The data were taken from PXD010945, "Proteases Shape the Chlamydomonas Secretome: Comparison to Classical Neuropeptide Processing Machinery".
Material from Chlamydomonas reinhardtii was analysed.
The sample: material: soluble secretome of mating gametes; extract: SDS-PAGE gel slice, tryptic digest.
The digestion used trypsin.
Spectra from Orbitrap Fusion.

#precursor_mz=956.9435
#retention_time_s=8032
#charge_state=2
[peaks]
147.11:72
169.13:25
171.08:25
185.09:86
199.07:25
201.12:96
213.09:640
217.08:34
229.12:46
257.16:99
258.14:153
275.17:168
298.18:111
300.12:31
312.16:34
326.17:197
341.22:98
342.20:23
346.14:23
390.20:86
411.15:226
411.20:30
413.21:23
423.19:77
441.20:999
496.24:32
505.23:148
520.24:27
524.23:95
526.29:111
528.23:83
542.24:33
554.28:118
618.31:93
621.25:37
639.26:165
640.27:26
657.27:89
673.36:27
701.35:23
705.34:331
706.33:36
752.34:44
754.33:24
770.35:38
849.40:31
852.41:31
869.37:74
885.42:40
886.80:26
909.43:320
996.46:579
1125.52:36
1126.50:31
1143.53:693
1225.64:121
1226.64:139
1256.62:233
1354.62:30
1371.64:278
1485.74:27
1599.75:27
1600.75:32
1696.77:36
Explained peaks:
y1	147.11
y2	275.17
y3	390.20
y4	505.23
y5	618.31
y6	705.34
y7	852.41
y8	909.43
y9	996.46
y10	1143.53
y11	1256.62
y12	1371.64
y14	1599.75
b2	217.08
b5	542.24
b6	657.27
y2-H2O	257.16
y2-NH3	258.14
y10-H2O	1125.52
y10-NH3	1126.50
y12-NH3	1354.62
b2-H2O	199.07
b4-H2O	411.15
b5-H2O	524.23
b6-H2O	639.26
b7-H2O	752.34
int SP	185.09
int SL	201.12
int PD	213.09
int DL	229.12
int SPD	300.12
int PDL	326.17
int LDI	342.20
int PDLD	441.20
int PDLDI	554.28
int PDLDIF	701.35
y14 iso1	1600.75
Putative IDs: {"ESPDLDIFSGFSLDDQK": 0.99}
Monoisotopic mass: 1911.8738 Da
Mass error: -0.7 ppm
Explained intensity: 82%
Bonds covered: 14 of 16
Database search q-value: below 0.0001
Protein: Phosphodiesterase (CHLRE_13g603000v5, A0A2K3D180)
Taxon: Chlamydomonas reinhardtii
Measured neutral mass: 1911.872 Da
Order taken from the database: E1-S2, D4-L5